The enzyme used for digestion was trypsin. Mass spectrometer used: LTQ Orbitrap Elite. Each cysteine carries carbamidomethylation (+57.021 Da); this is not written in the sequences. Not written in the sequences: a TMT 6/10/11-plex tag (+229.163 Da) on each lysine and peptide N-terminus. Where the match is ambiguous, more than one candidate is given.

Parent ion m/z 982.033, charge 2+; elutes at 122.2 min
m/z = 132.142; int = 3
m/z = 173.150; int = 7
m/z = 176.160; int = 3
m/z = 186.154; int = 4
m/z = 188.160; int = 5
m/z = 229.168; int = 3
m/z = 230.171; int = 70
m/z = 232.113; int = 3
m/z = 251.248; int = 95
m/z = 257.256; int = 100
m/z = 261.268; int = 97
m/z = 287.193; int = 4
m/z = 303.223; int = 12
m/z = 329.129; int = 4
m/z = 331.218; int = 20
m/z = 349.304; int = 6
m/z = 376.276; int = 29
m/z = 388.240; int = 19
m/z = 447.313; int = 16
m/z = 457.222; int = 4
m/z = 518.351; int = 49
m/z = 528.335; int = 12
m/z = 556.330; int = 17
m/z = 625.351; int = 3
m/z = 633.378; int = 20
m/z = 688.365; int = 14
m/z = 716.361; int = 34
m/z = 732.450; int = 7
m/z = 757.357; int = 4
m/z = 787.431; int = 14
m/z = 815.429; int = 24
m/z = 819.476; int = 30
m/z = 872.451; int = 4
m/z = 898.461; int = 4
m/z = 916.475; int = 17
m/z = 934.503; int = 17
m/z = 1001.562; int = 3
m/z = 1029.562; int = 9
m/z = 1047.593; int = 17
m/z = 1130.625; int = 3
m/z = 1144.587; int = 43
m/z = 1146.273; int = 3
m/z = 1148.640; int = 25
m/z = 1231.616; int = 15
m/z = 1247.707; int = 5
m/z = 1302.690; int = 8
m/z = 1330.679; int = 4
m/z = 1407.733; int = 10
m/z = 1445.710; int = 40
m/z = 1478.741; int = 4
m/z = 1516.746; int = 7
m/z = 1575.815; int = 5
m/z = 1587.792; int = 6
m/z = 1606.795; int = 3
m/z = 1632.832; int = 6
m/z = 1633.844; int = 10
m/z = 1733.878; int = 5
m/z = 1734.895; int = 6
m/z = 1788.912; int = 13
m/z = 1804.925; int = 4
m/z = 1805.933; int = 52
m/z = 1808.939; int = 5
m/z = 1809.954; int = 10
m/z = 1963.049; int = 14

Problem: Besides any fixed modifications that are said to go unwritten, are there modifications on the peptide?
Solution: No reportable modification.

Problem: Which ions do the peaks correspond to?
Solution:
230.171 → intact tag
518.351 → y3
1144.587 → b9
1445.710 → b12
716.361 → b5
819.476 → y6
376.276 → y1
1148.640 → y9
815.429 → b6
633.378 → y4
331.218 → b1
388.240 → b2
1047.593 → y8
934.503 → y7
916.475 → b7
556.330 → b4
447.313 → y2
1231.616 → b10
688.365 → a5
787.431 → a6
1963.049 → p
303.223 → a1
528.335 → a4
1407.733 → y11
1633.844 → y14 13C
1029.562 → b8
1302.690 → a11
732.450 → y5
1516.746 → b13
1587.792 → b14
1632.832 → y14
1575.815 → y13
1247.707 → y10
1330.679 → b11
898.461 → b7-H2O
329.129 → int(PAC)
1001.562 → a8
1130.625 → y9-H2O

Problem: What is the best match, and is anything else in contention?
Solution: TGPACVTLDSVDAAK
Confidence: almost certain, 99%
Other possibilities: none

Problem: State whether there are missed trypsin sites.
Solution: No missed sites.

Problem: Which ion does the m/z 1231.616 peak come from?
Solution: The m/z 1231.616 peak is b10, meaning the first 10 residues (TGPACVTLDS), charge 1+.

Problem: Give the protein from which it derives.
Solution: Protein disulfide-isomerase (MGAL_10B011470, A0A8B6EJ02), residues 129 to 143 (not unique: other genes encoding it, 1).